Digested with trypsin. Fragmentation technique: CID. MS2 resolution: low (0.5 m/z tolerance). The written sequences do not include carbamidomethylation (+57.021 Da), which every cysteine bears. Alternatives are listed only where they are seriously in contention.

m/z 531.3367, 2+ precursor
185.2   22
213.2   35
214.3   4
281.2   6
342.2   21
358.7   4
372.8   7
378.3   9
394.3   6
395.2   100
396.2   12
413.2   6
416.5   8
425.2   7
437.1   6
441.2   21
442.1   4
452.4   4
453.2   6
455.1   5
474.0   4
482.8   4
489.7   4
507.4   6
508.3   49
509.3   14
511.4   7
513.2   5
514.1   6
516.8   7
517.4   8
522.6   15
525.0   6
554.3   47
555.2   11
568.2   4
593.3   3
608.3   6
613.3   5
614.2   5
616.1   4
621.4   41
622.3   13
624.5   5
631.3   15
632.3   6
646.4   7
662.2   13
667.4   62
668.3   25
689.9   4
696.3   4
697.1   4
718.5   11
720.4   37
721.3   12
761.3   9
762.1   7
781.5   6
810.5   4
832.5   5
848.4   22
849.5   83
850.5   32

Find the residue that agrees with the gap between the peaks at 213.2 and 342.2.
Gap: 129.0 | Match: glutamate (E) | Residue mass: 129.0

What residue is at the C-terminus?
It is lysine (K).

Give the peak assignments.
| m/z | ion |
|---|---|
| 281.2 | y2 +QK[Label:13C(6)] |
| 395.2 | y3 +N |
| 508.3 | y4 +L |
| 621.4 | y5 +L |
| 720.4 | y6 +V |
| 849.5 | y7 +E |
| 425.2 | y7++ |
| 213.2 | b2 +VL |
| 342.2 | b3 +E |
| 441.2 | b4 +V |
| 554.3 | b5 +L |
| 667.4 | b6 +L |
| 781.5 | b7 +N |
| 832.5 | y7-NH3 |
| 185.2 | a2 |
| 522.6 | p-H2O++ |
| 396.2 | y3 isotope |
| 442.1 | b4 isotope |
| 509.3 | y4 isotope |
| 555.2 | b5 isotope |
| 622.3 | y5 isotope |
| 668.3 | b6 isotope |
| 721.3 | y6 isotope |
| 850.5 | y7 isotope |

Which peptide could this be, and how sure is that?
VLEVLLNQK[Label:13C(6)] [99%]

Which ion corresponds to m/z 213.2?
m/z 213.2 represents b2, namely the first 2 residues (VL), charge 1+.

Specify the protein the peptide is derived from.
Sushi domain-containing protein 2 (Susd2, Q9DBX3), residues 523 to 531.

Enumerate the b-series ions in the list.
b2, b3, b4, b5, b6 and b7.